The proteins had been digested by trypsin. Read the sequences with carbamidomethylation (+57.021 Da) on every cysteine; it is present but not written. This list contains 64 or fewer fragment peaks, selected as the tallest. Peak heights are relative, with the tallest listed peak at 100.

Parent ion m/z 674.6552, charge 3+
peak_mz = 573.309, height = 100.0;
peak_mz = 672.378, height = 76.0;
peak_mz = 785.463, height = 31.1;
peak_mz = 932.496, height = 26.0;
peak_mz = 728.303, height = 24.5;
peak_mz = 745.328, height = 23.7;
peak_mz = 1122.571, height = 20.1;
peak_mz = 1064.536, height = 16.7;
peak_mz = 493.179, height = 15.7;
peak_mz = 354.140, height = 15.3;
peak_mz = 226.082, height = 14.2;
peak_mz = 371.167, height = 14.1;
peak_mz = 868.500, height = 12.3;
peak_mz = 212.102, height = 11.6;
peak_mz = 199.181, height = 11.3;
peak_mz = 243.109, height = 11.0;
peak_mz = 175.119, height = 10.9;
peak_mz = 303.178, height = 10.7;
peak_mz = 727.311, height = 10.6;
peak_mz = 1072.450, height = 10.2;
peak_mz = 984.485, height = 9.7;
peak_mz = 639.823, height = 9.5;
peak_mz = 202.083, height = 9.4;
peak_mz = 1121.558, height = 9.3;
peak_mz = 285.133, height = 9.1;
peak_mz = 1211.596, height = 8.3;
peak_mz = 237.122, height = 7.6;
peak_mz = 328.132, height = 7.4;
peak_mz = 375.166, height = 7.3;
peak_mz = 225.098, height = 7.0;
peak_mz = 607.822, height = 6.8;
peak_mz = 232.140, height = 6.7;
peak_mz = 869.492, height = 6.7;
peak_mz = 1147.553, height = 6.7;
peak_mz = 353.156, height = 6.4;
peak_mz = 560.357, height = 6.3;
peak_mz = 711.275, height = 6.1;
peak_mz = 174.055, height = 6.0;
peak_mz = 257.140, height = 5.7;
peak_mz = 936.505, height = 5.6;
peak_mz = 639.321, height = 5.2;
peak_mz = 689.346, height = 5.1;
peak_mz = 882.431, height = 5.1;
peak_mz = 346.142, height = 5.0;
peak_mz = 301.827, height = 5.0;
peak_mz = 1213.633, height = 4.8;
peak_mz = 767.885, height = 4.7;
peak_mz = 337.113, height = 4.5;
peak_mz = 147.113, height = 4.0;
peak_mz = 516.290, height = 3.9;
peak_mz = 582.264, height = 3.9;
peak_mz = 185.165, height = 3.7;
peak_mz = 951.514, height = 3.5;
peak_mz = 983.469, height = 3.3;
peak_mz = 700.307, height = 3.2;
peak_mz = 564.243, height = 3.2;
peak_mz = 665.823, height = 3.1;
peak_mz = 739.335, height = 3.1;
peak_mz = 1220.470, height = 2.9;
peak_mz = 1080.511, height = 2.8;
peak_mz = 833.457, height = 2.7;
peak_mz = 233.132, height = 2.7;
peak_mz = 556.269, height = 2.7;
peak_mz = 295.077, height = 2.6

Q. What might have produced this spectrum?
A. QNQPNYPTM[+15.9949]M[+15.9949]LVGNVAGR
Estimated probability: 0.99

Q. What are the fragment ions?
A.
175.119  y1+
212.102  internal PN
225.098  b2-H2O+
226.082  b2-NH3+
232.140  y2+
243.109  b2+
295.077  internal M[+15.9949]M[+15.9949]
303.178  y3+
328.132  internal PTM[+15.9949]-H2O
346.142  internal PTM[+15.9949]
353.156  b3-H2O+
354.140  b3-NH3+
371.167  b3+
375.166  internal PNY
493.179  internal PTM[+15.9949]M[+15.9949]
516.290  y5+
573.309  y6+
582.264  b5+
639.321  y12++
672.378  y7+
727.311  b6-H2O+
728.303  b6-NH3+
745.328  b6+
785.463  y8+
868.500  y9-CH4SO+
932.496  y9+
1072.450  b9-H2O+
1213.633  y12-CH4SO+
1220.470  b10-NH3+